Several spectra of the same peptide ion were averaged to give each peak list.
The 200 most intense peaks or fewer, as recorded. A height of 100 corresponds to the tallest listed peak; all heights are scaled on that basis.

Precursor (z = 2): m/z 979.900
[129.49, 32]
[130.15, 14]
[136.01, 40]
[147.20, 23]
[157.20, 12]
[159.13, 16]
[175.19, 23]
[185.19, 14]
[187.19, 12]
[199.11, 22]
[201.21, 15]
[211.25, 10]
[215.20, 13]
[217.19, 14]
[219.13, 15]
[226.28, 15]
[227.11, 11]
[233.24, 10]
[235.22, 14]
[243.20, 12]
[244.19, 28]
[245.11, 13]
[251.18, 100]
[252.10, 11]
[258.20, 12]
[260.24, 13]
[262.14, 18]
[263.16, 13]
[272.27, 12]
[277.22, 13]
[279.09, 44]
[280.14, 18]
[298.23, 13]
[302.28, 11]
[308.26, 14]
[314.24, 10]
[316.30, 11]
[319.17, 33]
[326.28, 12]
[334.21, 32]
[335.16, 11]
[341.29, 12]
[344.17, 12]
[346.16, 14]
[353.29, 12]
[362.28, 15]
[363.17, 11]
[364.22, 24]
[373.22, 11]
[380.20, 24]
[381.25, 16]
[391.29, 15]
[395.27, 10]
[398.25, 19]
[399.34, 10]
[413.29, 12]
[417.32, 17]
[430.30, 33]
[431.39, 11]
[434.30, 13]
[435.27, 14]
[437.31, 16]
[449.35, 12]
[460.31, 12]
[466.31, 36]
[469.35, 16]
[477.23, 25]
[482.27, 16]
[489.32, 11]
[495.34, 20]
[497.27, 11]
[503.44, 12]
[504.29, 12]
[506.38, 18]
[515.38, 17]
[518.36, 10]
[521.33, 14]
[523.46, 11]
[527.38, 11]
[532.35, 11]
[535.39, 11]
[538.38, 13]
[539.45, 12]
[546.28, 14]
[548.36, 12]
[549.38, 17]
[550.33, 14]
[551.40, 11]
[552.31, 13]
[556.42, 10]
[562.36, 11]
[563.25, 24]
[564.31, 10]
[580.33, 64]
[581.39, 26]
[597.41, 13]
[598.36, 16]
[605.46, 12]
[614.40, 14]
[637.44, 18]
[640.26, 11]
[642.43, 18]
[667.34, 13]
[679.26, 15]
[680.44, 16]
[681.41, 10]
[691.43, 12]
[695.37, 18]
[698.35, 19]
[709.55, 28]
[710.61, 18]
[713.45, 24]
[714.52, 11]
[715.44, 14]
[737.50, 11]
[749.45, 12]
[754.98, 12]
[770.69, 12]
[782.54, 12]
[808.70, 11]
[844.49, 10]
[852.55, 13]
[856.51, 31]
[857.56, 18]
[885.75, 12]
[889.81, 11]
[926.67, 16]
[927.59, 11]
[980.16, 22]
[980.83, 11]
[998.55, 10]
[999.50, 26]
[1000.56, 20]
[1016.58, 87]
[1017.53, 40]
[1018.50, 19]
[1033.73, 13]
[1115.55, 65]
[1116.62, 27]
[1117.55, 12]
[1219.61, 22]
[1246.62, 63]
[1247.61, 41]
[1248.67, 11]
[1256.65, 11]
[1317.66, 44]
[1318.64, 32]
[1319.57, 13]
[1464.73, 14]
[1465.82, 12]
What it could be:
  DYTDFAMVC[+57.0215]FENFGDK (firm)
Modifications: carbamidomethylation on C9
Molecular formula: C87H119N19O29S2
Backbone bonds with an ion: 14 of 15
Assignments: 130.15: y1-NH3, 136.01: immonium Y, 147.20: y1, 244.19: y2-H2O, 251.18: a2, 262.14: y2, 279.09: b2, 319.17: y3, 362.28: b3-H2O, 380.20: b3, 466.31: y4, 477.23: b4-H2O, 495.34: b4, 562.36: y5-H2O, 580.33: y5, 581.39: y5 M+1, 642.43: b5, 691.43: y6-H2O, 695.37: b6-H2O, 709.55: y6, 713.45: b6, 714.52: b6 M+1, 844.49: b7, 856.51: y7, 857.56: y7 M+1, 999.50: y8-NH3, 1000.56: y8-NH3 M+1, 1016.58: y8, 1017.53: y8 M+1, 1115.55: y9, 1116.62: y9 M+1, 1246.62: y10, 1247.61: y10 M+1, 1317.66: y11, 1318.64: y11 M+1, 1464.73: y12, 1465.82: y12 M+1

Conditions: This sample is of Zea mays origin. Fragmentation method: HCD. Fragment tolerance: 0.5 m/z.